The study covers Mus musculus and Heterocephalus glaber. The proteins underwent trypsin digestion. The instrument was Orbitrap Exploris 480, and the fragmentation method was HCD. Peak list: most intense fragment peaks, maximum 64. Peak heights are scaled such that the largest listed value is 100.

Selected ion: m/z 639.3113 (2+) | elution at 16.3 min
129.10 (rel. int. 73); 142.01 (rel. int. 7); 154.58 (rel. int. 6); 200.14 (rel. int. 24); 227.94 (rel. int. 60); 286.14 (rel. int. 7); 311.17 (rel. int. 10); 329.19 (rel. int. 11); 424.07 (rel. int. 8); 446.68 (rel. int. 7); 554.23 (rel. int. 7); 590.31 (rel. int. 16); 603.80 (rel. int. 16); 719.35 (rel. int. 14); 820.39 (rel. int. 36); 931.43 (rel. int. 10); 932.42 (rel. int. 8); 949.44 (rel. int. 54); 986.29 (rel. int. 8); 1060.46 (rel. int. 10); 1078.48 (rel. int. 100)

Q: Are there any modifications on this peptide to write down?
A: Negative.

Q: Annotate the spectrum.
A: 590.31: y4 | 719.35: y5 +E | 820.39: y6 +T | 949.44: y7 +E | 1078.48: y8 +E | 603.80: y9²⁺ +K | 200.14: b2 +AK | 329.19: b3 +E | 931.43: y7-H2O | 932.42: y7-NH3 | 1060.46: y8-H2O | 311.17: b3-H2O

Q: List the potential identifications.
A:
  AKEETEWQTR (confidence 99%)

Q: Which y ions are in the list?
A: y4, y5, y6, y7, y8 and y9.

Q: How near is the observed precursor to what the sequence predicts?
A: Using the theoretical m/z of 639.3097, one obtains an error of +2.6 ppm.

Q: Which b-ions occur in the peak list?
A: b2 and b3.